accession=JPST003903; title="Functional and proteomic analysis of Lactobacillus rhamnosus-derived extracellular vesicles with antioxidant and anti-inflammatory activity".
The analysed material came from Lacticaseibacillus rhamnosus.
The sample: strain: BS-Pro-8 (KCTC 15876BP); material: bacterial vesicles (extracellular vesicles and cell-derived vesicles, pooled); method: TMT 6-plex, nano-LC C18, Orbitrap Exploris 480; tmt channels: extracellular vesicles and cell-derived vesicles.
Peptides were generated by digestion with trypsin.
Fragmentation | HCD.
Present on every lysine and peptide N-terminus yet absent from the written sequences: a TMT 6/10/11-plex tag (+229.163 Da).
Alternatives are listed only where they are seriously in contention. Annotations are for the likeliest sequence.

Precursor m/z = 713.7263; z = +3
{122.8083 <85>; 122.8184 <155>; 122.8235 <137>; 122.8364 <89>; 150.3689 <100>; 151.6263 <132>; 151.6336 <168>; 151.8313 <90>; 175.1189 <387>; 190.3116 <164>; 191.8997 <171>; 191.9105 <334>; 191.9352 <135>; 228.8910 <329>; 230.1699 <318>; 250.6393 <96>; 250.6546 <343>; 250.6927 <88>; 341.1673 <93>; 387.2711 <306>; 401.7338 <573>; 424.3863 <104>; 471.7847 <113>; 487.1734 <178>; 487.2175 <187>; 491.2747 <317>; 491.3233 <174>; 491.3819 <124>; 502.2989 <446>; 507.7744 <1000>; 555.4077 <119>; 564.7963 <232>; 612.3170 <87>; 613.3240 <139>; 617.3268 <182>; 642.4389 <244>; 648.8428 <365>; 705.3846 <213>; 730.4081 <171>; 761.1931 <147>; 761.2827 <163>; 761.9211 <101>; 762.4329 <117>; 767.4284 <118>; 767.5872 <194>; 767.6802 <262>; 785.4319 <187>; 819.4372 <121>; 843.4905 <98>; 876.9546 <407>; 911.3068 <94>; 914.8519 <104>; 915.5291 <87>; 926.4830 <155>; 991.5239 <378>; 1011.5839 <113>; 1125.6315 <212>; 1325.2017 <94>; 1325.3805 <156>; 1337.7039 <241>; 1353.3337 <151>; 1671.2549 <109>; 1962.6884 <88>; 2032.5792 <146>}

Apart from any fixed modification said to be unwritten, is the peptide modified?
Yes; deamidation on N13.

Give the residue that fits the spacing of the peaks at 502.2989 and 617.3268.
Peak-to-peak difference 115.0279; matches asparagine (N) with deamidation, residue mass 115.0269.

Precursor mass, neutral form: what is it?
A neutral mass of 2138.157 Da follows from (m/z − 1.00728) × 3.

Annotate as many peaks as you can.
175.12	y1 +R
387.27	y3 +VI
502.30	y4 +D
617.33	y5 +N[Deamidated]
730.41	y6 +I
843.49	y7 +I
1011.58	y9 +PA
1125.63	y10 +N
1337.70	y12 +PD
401.73	b5^2
507.77	b7^2 +PD
564.80	b8^2 +N
613.32	b9^2 +P
648.84	b10^2 +A
705.38	b11^2 +I
761.92	b12^2 +I
819.44	b13^2 +N[Deamidated]
876.95	b14^2 +D
926.48	b15^2 +V
612.32	y11-17^2
785.43	b5-17
230.17	cleaved tag

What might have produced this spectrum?
TSLRDPDNPAIIN[Deamidated]DVIR
Confidence: firm, 99%